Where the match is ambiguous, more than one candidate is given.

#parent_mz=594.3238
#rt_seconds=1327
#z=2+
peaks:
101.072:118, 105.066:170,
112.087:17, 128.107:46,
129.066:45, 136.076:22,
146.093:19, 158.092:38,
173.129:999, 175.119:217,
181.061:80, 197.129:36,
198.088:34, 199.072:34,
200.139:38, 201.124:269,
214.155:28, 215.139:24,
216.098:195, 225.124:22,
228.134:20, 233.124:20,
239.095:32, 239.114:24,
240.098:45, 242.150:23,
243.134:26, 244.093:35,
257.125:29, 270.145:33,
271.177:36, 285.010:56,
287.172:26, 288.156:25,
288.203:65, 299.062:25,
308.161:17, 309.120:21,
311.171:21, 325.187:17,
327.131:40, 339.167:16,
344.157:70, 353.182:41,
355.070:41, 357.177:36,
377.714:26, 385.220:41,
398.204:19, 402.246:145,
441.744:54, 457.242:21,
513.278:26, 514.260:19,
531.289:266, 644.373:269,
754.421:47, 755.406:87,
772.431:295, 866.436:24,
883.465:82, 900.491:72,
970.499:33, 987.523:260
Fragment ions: 175.12 -> y_1, 288.20 -> y_2, 402.25 -> y_3, 531.29 -> y_4, 644.37 -> y_5, 772.43 -> y_6, 900.49 -> y_7, 987.52 -> y_8, 201.12 -> b_2, 288.16 -> b_3, 158.09 -> y_1-NH3, 271.18 -> y_2-NH3, 385.22 -> y_3-NH3, 513.28 -> y_4-H2O, 514.26 -> y_4-NH3, 754.42 -> y_6-H2O, 755.41 -> y_6-NH3, 377.71 -> y_6-H2O^2+, 883.47 -> y_7-NH3, 441.74 -> y_7-H2O^2+, 970.50 -> y_8-NH3, 270.15 -> b_3-H2O, 398.20 -> b_4-H2O, 173.13 -> a_2, 198.09 -> int(SQ-H2O), 200.14 -> int(NI-CO), 214.16 -> int(QI-CO), 215.14 -> int(IE-CO), 216.10 -> int(SQ), 225.12 -> int(IE-H2O), 228.13 -> int(NI), 242.15 -> int(QI), 243.13 -> int(IE), 244.09 -> int(EN), 257.13 -> int(QQ), 339.17 -> int(IEN-H2O), 344.16 -> int(SQQ), 357.18 -> int(IEN), 457.24 -> int(LSQQ), 101.07 -> imm Q, 112.09 -> imm R-NH3
Top hit: SLSQQIENIR
Certainty: very high, 99%
Next best: n/a
Modified residues: none | Molecular formula: C49H86N16O18 | Theoretical neutral mass: 1186.6306 Da | Order taken from the database: S1-L2

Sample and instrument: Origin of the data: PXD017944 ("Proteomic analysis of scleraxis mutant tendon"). Sample from Mus musculus. Experimental condition: material: plantaris tendon; genotype: wild type; treatment: mechanical overload; time: 7 days overload; extract: 4 M guanidine-HCl soluble fraction. Enzyme used for proteolysis: trypsin. The peptides were measured on Q Exactive.